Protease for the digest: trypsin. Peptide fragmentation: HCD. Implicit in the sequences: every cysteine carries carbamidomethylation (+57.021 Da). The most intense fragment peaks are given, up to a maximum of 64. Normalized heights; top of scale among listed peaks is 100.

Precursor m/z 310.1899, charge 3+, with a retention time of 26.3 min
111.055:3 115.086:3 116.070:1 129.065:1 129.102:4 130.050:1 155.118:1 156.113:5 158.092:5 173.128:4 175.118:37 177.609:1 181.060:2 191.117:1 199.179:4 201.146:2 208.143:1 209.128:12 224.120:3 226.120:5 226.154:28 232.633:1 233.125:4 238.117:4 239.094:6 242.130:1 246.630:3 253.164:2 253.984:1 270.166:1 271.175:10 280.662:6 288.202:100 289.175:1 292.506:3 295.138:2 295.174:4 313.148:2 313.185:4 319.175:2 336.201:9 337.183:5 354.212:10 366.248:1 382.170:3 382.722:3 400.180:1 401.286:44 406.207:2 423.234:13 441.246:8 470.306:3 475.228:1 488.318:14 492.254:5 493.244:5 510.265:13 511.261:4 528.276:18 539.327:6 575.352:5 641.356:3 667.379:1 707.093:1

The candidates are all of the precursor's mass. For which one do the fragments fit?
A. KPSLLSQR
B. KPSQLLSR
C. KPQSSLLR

Pick C, KPQSSLLR.

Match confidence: 0.99
Ions assigned: [(175.118, "y1"), (288.202, "y2"), (401.286, "y3"), (201.146, "y3(2+)"), (488.318, "y4"), (575.352, "y5"), (226.154, "b2"), (354.212, "b3"), (177.609, "b3(2+)"), (441.246, "b4"), (528.276, "b5"), (641.356, "b6"), (158.092, "y1-NH3"), (271.175, "y2-NH3"), (470.306, "y4-H2O"), (208.143, "b2-H2O"), (209.128, "b2-NH3"), (336.201, "b3-H2O"), (337.183, "b3-NH3"), (423.234, "b4-H2O"), (510.265, "b5-H2O"), (226.120, "internal PQ"), (295.138, "internal PQS-H2O"), (313.148, "internal PQS"), (400.180, "internal PQSS")]